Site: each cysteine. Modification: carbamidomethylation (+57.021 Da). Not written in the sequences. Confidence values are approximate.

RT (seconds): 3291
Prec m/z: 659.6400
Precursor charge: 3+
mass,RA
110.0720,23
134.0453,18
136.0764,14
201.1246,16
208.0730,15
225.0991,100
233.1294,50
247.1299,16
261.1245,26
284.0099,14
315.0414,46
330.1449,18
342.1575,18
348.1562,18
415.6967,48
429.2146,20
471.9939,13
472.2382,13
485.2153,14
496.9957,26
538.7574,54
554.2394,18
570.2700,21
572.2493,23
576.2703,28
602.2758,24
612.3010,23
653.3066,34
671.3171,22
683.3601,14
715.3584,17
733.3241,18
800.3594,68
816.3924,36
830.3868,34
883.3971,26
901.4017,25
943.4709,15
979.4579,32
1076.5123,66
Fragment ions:
110.07	H immonium
134.05	y1
136.08	Y immonium
225.10	b2
233.13	int PY-CO
247.13	y2
261.12	int PY
330.14	int PYS-H2O
342.16	int GFH
348.16	int PYS
485.22	b4
538.76	y9++
554.24	b5-H2O
572.25	b5
576.27	int PYSVE
602.28	int PYGFH
612.30	y5
653.31	b6-H2O
671.32	b6
715.36	int PYGFHL
800.36	b7
816.39	y7
883.40	b8-H2O
901.40	b8
979.46	y8
1076.51	y9
Interpretation: SHPYSVETPYGFHLDLD
Reliability: secure
Calculated monoisotopic mass: 1975.8952 Da; Intensity explained: 72%; Protein: KN motif and ankyrin repeat domain-containing protein 4 (KANK4, Q5T7N3); Protein positions: 22-38; Order not shown by the fragments: S1-H2, P3-Y4, G11-F12, H13-D15

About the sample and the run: Biological source: Homo sapiens. For these spectra the fragmentation method was HCD.